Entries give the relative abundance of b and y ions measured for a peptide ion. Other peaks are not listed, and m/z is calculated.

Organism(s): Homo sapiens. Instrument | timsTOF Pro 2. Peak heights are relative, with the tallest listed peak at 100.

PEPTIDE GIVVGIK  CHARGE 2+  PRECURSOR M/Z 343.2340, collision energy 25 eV
260.197, 18 y2 | 317.218, 34 y3 | 369.250, 51 b4 | 416.287, 69 y4 | 515.355, 100 y5

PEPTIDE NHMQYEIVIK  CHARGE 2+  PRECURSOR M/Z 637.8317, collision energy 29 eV
252.109, 87 b2 | 359.265, 37 y3 | 472.349, 30 y4 | 511.208, 62 b4 | 601.392, 52 y5 | 674.271, 49 b5 | 803.314, 100 b6 | 892.514, 77 y7
916.398, 56 b7 | 1015.467, 27 b8 | 1023.554, 31 y8 | 1128.551, 38 b9

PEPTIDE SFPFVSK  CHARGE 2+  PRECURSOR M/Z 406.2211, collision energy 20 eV
234.145, 16 y2 | 235.108, 4 b2 | 333.213, 14 y3 | 480.282, 17 y4 | 577.334, 100 y5 | 578.297, 17 b5

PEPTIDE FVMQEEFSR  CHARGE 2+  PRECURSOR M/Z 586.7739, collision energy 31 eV
247.144, 29 b2 | 262.151, 45 y2 | 409.219, 65 y3 | 538.262, 25 y4 | 635.286, 27 b5 | 667.305, 84 y5 | 795.363, 53 y6 | 926.404, 100 y7
1025.472, 39 y8

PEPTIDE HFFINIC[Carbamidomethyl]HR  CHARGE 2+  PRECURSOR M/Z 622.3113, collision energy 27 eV
432.203, 63 b3 | 699.336, 100 y5 | 772.414, 51 b6 | 812.420, 52 y6 | 932.445, 59 b7 | 959.488, 91 y7 | 1106.556, 100 y8

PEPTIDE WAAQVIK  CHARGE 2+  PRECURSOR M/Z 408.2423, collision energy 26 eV
258.124, 28 b2 | 359.265, 23 y3 | 457.219, 35 b4 | 487.324, 35 y4 | 558.361, 98 y5 | 629.398, 100 y6

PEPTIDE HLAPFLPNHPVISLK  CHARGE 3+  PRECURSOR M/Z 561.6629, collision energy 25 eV
251.150, 46 b2 | 260.197, 34 y2 | 322.187, 25 b3 | 328.721, 29 y6^2+ | 340.200, 36 b6^2+ | 347.229, 35 y3 | 397.250, 38 y7^2+ | 419.240, 33 b4
460.313, 37 y4 | 502.798, 76 y9^2+ | 514.277, 34 b9^2+ | 559.340, 9 y10^2+ | 559.381, 29 y5 | 562.804, 35 b10^2+ | 566.309, 53 b5 | 612.338, 24 b11^2+
632.874, 27 y11^2+ | 656.434, 75 y6 | 668.880, 38 b12^2+ | 679.393, 59 b6 | 681.401, 80 y12^2+ | 712.396, 31 b13^2+ | 716.919, 100 y13^2+ | 768.938, 25 b14^2+
773.461, 30 y14^2+ | 793.493, 31 y7 | 890.488, 54 b8 | 907.536, 29 y8 | 1004.589, 34 y9 | 1027.547, 22 b9 | 1117.673, 16 y10 | 1264.741, 5 y11
1361.794, 13 y12

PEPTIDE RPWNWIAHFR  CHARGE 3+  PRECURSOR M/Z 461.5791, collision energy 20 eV
265.645, 60 y4^2+ | 322.187, 27 y2 | 370.685, 52 b5^2+ | 440.240, 43 b3 | 459.246, 100 y3 | 462.746, 39 b7^2+ | 530.283, 78 y4 | 531.275, 17 b8^2+
554.283, 73 b4 | 613.815, 45 y9^2+ | 643.367, 88 y5 | 740.363, 96 b5 | 829.447, 29 y6 | 853.447, 38 b6 | 924.484, 11 b7 | 943.490, 17 y7

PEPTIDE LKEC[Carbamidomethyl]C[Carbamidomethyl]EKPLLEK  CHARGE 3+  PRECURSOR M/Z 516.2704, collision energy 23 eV
242.186, 62 b2 | 474.717, 62 b7^2+ | 502.324, 34 y4 | 531.260, 30 b4 | 579.786, 28 b9^2+ | 588.791, 37 y9^2+ | 599.376, 100 y5 | 636.328, 85 b10^2+
653.312, 93 y10^2+ | 700.849, 67 b11^2+ | 717.360, 46 y11^2+ | 727.471, 34 y6 | 820.333, 22 b6 | 856.514, 30 y7 | 948.428, 15 b7 | 1016.544, 12 y8
1305.618, 30 y10